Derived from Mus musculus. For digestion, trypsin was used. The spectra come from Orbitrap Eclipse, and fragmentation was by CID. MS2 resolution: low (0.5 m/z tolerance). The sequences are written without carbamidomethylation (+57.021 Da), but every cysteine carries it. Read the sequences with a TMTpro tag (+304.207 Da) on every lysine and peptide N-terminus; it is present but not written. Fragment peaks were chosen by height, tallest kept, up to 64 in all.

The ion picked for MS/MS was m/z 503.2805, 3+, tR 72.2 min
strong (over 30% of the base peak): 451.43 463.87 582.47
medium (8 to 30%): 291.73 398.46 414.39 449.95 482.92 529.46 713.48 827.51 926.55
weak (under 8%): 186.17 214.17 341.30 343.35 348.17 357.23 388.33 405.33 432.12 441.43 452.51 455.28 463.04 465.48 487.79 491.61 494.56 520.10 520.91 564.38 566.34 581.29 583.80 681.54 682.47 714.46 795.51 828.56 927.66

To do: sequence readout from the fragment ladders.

Given a precursor m/z of 503.2805 and a charge of 3+, the neutral mass equals 1506.820 Da.

Here is the y series, read from the C-terminus and starting from water plus a proton (19.018):
y1 451.43: +432.41 = K(+304.21)
y2 582.47: +131.04 = M
y3 681.54: +99.07 = V
y4 795.51: +113.97 = N
From the final y ion to the full peptide (MH+): 712.32 = a gap, left open

b ions: N-terminus first, starting mass one proton (1.007):
b2 566.34: +565.33 = a gap consistent with C(+57.02) + T, or F + N, or M(+15.99) + N, after taking off the terminal +304.21
b3 713.48: +147.14 = F
b4 827.51: +114.03 = N
b5 926.55: +99.04 = V
Gap from the last b ion to MH+ - H2O: 563.27 = a gap consistent with K(+304.21) + M

These singly charged ions give only part of the sequence: <565.33>FNVMK.

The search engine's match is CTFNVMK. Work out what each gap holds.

[TMTpro]-C[Carbamidomethyl]T accounts for the 565.33 gap (calc. 565.285).
The whole peptide comes to 1506.818 Da, against 1506.820 measured.

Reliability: 0.99
Fragment ions:
* 291.73 = y2^2
* 341.30 = y3^2
* 398.46 = y4^2
* 405.33 = b4-H2O^2
* 414.39 = b4^2
* 451.43 = y1
* 452.51 = y1+i
* 463.87 = b5^2
* 529.46 = b6^2
* 566.34 = b2
* 582.47 = y2
* 681.54 = y3
* 682.47 = y3+i
* 713.48 = b3
* 714.46 = b3+i
* 795.51 = y4
* 827.51 = b4
* 828.56 = b4+i
* 926.55 = b5
* 927.66 = b5+i